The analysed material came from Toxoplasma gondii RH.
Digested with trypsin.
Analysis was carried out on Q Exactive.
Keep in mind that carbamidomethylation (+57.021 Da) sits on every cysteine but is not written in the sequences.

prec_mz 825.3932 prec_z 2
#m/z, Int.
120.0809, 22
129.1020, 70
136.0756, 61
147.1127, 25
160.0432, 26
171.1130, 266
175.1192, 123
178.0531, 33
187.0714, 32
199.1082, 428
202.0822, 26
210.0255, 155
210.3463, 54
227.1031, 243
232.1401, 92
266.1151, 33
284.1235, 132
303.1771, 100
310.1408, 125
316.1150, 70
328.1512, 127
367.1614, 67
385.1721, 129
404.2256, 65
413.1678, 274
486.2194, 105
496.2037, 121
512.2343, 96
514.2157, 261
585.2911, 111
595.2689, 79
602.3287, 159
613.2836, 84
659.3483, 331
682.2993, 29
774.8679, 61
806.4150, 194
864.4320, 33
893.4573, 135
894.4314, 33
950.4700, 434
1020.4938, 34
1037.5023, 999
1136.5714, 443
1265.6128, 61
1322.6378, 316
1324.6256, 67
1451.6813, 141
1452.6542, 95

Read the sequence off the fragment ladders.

Given a precursor m/z of 825.3932 and a charge of 2+, the neutral mass equals 1648.772 Da.

y series, reading in from the C-terminus, initial value water plus a proton (19.018):
y1 175.1192: +156.1014 = R
y2 232.1401: +57.0209 = G
y3 303.1771: +71.0370 = A
y4 404.2256: +101.0485 = T
y6 602.3287: +198.1031 = a gap that may be P + T (this step gives no order)
y7 659.3483: +57.0196 = G
y8 806.4150: +147.0667 = F
y9 893.4573: +87.0423 = S
y10 950.4700: +57.0127 = G
y11 1037.5023: +87.0323 = S
y12 1136.5714: +99.0691 = V
y13 1265.6128: +129.0414 = E
y14 1322.6378: +57.0250 = G
y15 1451.6813: +129.0435 = E
Between the last y ion and the whole peptide (MH+): 198.10 = a gap that may be P + T (this step gives no order)

Series: b; read from: N-terminus; start: a proton (1.007):
b2 199.1082: +198.1009 = a gap that may be P + T (this step gives no order)
b3 328.1512: +129.0430 = E
b4 385.1721: +57.0209 = G
b5 514.2157: +129.0436 = E
b6 613.2836: +99.0679 = V

What the steps support is (198.1009 Da)EGEVSGSFG(198.1031 Da)TAGR; they leave the rest open.

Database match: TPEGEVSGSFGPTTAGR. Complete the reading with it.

The gap of 198.1009 is TP, calculated 198.100.
The gap of 198.1031 is PT, calculated 198.100.
Total: 1648.769 Da calculated, 1648.772 Da from the precursor.

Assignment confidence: 0.99
Fragment assignments:
- y11, 1037.5023
- y12, 1136.5714
- y10, 950.4700
- b2, 199.1082
- y7, 659.3483
- y14, 1322.6378
- int(PEGE), 413.1678
- a2, 171.1130
- b5, 514.2157
- int(PE), 227.1031
- y8, 806.4150
- y6, 602.3287
- y15, 1451.6813
- y9, 893.4573
- int(PEG), 284.1235
- b4, 385.1721
- b3, 328.1512
- b3-H2O, 310.1408
- y1, 175.1192
- b5-H2O, 496.2037
- a6, 585.2911
- a5, 486.2194
- y3, 303.1771
- int(PEGEV), 512.2343
- y2, 232.1401
- b6, 613.2836
- b6-H2O, 595.2689
- int(EGE), 316.1150
- b4-H2O, 367.1614
- y4, 404.2256
- y16²⁺, 774.8679
- y13, 1265.6128
- int(PEG-H2O), 266.1151
- int(EG), 187.0714
- b7-H2O, 682.2993
- immonium F, 120.0809